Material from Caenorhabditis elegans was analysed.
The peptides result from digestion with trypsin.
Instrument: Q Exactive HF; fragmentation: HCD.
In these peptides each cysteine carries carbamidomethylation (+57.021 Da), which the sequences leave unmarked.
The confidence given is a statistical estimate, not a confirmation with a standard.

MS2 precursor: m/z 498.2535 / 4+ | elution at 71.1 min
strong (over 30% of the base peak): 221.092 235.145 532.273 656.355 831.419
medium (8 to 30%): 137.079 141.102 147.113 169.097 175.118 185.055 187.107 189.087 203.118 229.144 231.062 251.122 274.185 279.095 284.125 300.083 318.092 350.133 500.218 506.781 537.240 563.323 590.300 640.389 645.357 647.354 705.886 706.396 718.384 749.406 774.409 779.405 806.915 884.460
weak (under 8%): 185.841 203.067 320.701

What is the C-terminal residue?
K (lysine).

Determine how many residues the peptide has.
The peptide has 17 residues.

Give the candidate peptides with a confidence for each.
VYDDSVGEIKEDHLSRK [almost certain, 99%]

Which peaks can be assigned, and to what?
y11++: 656.36
a2+: 235.15
y14++: 806.92
internal DDS-H2O: 300.08
y5+: 640.39
y7+: 884.46
internal DDS: 318.09
y13++: 749.41
y9++: 563.32
y12++: 705.89
internal SV-H2O: 169.10
internal DD: 231.06
y8++: 506.78
internal DS-H2O: 185.06
y11-H2O++: 647.35
y1+: 147.11
internal SV: 187.11
y5++: 320.70
internal DS: 203.07
Likely co-fragmented peptide: YGEIEEVR, 2+, precursor 497.75. Ions: y1+ 175.12, b2+ 221.09, b3+ 350.13, y4+ 532.27, y5+ 645.36, y7+ 831.42